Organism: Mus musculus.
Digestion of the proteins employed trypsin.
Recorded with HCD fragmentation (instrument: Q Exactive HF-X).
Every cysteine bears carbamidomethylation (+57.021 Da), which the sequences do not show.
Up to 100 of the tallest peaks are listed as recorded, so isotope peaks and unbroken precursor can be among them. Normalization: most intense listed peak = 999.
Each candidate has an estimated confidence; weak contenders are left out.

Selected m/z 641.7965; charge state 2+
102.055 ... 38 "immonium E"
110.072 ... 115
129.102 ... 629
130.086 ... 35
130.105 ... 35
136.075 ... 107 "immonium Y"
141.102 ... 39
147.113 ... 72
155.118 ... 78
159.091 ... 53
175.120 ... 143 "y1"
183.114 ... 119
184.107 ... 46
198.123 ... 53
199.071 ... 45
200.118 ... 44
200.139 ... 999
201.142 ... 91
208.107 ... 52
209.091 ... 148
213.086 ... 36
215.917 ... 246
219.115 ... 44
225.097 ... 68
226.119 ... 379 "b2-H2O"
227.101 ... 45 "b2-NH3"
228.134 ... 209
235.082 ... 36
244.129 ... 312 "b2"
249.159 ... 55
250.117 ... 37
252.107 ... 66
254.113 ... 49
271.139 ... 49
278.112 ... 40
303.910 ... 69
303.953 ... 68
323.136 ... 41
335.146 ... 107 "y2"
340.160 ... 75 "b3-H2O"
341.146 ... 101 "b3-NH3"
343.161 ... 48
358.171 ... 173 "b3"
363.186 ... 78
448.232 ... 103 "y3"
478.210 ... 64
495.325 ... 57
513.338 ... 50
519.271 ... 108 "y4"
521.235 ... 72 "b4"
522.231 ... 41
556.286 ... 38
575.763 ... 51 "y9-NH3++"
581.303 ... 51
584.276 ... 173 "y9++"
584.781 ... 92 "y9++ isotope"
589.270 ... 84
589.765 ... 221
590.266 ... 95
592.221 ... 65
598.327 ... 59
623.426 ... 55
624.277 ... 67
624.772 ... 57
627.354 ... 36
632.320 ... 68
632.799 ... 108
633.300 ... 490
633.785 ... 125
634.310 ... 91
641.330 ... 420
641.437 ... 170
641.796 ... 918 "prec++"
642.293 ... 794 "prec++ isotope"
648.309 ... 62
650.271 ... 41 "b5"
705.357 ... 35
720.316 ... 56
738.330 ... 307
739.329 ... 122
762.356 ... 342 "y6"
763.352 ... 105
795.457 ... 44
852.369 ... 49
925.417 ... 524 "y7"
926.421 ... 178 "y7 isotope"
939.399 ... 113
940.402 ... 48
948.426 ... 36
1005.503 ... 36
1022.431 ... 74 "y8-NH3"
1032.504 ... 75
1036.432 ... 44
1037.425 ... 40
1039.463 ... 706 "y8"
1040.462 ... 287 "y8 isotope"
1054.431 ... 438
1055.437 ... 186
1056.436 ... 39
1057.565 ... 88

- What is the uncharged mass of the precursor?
  Taking the proton mass 1.00728 off the m/z and then multiplying by 2 gives 1281.578 Da.

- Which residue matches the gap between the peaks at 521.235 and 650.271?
  That is a gap of 129.036, so it matches glutamate (E) (residue mass 129.043).

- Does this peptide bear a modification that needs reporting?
  The answer is no.

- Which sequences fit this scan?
  DKNYENALCR
Conf.: 99%
Probably mixed in: NIDSNPYDTDK [z=2] - y1 147.11, b2 228.13, b3 343.16, y3 363.19, y4 478.21, y6 738.33, y7 852.37, y8 939.40, y9 1054.43